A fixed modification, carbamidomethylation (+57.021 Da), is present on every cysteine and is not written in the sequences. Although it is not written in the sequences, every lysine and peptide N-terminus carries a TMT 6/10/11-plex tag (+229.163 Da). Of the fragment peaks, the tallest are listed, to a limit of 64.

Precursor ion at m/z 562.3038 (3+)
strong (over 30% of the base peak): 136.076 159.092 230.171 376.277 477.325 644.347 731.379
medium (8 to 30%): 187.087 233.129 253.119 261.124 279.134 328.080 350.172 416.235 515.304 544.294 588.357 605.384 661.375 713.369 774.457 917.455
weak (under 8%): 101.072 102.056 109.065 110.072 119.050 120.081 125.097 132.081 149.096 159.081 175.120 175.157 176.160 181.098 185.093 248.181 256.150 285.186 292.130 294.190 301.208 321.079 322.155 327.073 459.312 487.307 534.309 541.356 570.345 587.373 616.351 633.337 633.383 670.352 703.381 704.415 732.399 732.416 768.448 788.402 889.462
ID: ADVESWYQTK (confident)
PTMs: only the fixed ones | Elemental formula: C71[13C]8H119N15[15N]2O23 | Theoretical neutral mass: 1683.8874 Da | Intensity explained: 65% | Taxon: Mus musculus | Residues whose order the peaks leave open: none
Assignments: 136.076 -> immonium Y; 159.092 -> immonium W; 230.171 -> intact tag; 477.325 -> y2+; 731.379 -> b5+; 644.347 -> b4+; 376.277 -> y1+; 416.235 -> b2+; 713.369 -> b5-H2O+; 605.384 -> y3+; 515.304 -> b3+; 588.357 -> y3-NH3+; 917.455 -> b6+; 101.072 -> immonium Q; 587.373 -> y3-H2O+; 703.381 -> a5+; 301.208 -> b1+; 487.307 -> a3+; 102.056 -> immonium E; 292.130 -> YQ internal; 889.462 -> a6+; 294.190 -> y3-H2O++; 459.312 -> y2-H2O+; 768.448 -> y4+; 616.351 -> a4+

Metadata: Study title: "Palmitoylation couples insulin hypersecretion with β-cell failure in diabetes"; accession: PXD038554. This one is from Mus musculus. Sample conditions: material: pancreatic islets; extract: acyl-RAC palmitoylated protein enrichment. Cleavage enzyme: trypsin. For these measurements the instrument was Q Exactive HF.